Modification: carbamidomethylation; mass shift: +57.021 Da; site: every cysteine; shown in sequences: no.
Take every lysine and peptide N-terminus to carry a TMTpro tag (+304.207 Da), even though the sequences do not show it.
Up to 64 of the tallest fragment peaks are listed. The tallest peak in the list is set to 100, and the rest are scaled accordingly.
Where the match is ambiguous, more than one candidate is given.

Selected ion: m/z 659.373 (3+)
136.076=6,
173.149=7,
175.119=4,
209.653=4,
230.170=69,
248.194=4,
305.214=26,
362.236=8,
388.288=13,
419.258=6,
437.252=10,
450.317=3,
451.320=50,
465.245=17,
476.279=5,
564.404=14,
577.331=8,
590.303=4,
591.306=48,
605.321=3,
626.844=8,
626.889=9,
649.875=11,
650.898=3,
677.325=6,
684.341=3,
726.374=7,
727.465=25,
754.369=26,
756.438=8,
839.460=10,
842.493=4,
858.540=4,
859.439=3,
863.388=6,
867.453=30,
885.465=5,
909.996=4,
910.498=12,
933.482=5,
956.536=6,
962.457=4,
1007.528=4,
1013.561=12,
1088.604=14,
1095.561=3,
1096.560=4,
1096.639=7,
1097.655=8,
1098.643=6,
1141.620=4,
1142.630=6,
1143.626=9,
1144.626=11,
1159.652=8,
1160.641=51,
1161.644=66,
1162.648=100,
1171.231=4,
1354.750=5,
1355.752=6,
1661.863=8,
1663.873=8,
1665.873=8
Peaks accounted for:
451.32,y1
756.44,y8(2+)
465.25,b1
677.33,b3
863.39,b5
962.46,b6
437.25,a1
305.21,cleaved tag
Interpretation: CPDGEVMKK 90%
Formula: C67[13C]21H149N15[15N]6O24S2
Share of listed intensity explained: 15%
Bond coverage: 5 of 8
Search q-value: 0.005
Source protein: CCN family member 2 (CCN2, P29279)
Residues: 307-315
Measured neutral mass: 1975.097 Da

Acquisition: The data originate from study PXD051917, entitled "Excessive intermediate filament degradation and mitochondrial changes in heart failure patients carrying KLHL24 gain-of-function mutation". Source species: Homo sapiens. enzyme=trypsin. Fragmentation: HCD; instrument: Orbitrap Exploris 480.